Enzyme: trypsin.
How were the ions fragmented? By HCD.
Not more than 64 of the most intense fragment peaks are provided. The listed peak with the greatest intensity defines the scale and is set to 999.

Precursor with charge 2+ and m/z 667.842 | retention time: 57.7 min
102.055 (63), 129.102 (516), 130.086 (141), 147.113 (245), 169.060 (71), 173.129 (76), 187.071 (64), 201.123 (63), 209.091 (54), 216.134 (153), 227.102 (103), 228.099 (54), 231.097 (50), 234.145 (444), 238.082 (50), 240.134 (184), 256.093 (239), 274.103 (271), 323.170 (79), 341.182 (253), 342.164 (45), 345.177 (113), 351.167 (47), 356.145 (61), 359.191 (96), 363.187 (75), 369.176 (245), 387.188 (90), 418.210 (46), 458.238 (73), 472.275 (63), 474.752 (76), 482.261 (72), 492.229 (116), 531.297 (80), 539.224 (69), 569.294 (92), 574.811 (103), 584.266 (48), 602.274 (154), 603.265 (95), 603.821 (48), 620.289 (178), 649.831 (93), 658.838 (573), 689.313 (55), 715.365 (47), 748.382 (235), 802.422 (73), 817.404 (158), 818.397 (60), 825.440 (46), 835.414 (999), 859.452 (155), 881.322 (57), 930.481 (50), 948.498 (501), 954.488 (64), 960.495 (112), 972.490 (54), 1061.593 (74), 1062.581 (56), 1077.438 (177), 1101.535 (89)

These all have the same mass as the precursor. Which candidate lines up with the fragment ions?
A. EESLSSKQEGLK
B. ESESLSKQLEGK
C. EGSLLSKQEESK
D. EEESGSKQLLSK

The answer is C. Totals of matched b and y ions: 1 for A, 1 for B, 17 for C and 3 for D.

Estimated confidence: confident, 99%
Assignments: 102.06 a1, 129.10 y1-H2O, 130.09 y1-NH3, 147.11 y1, 169.06 b2-H2O, 173.13 internal SL-CO, 187.07 b2, 201.12 internal SL, 216.13 y2-H2O, 234.15 y2, 256.09 b3-H2O, 274.10 b3, 345.18 y3-H2O, 359.19 a4, 363.19 y3, 369.18 b4-H2O, 387.19 b4, 418.21 y7++, 474.75 y8++, 482.26 b5-H2O, 492.23 y4, 531.30 y9++, 569.29 b6-H2O, 574.81 y10++, 602.27 y5-H2O, 603.27 y5-NH3, 620.29 y5, 658.84 p-H2O++, 748.38 y6, 817.40 y7-H2O, 825.44 b8-H2O, 835.41 y7, 930.48 y8-H2O, 948.50 y8, 954.49 b9-H2O, 972.49 b9, 1101.54 b10